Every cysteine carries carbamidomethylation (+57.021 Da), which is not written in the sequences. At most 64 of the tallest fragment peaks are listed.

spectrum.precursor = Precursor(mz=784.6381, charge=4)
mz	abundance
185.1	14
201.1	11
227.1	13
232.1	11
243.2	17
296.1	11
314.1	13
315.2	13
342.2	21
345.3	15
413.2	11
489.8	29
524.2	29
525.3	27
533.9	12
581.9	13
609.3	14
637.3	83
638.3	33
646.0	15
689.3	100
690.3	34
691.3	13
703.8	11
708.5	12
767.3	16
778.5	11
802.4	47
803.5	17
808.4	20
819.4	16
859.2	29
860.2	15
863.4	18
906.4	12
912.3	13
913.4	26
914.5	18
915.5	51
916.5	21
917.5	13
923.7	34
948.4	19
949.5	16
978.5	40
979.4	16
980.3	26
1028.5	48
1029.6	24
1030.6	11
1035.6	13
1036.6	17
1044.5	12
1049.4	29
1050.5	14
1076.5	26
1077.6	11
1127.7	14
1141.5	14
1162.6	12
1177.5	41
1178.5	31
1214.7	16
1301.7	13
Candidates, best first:
- DGVHDIPEDAQLETAENSSVIIIPECKR (confidence 99%)
Calculated mass: 3134.5190 Da | Precursor mass error: +1.4 ppm | Bonds covered: 18 of 27 | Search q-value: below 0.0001 | Protein: Titin (TTN, Q8WZ42) | Order taken from the database: D1-D5, P7-E8, A15-E16, P24-E25, C26-R28
Annotation: 232.1 is y3^2, 345.3 is y5^2, 489.8 is b9^2, 524.2 is b5, 609.3 is a6, 637.3 is b6, 638.3 is b6 13C, 646.0 is b12^2, 689.3 is y5, 690.3 is y5 13C, 708.5 is y12^2, 802.4 is y6, 803.5 is y6 13C, 808.4 is y14^2, 859.2 is y15^2, 863.4 is b8, 915.5 is y7, 916.5 is y7 13C, 923.7 is y16^2, 978.5 is b9, 979.4 is b9 13C, 980.3 is y17^2, 1028.5 is y8, 1029.6 is y8 13C, 1049.4 is b10, 1050.5 is b10 13C, 1127.7 is y9, 1177.5 is b11, 1178.5 is b11 13C, 1214.7 is y10, 1301.7 is y11

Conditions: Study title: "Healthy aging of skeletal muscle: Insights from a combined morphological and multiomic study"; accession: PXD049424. The sample was sourced from Homo sapiens. Sample conditions: material: skeletal muscle biopsy; clinical group: healthy (no neuromuscular disorder); extract: whole tissue protein lysate, tryptic digest. The digestion used trypsin. The spectra come from Orbitrap Fusion Lumos, and fragmentation was by HCD. The fragment scans are low resolution (about ±0.5 m/z).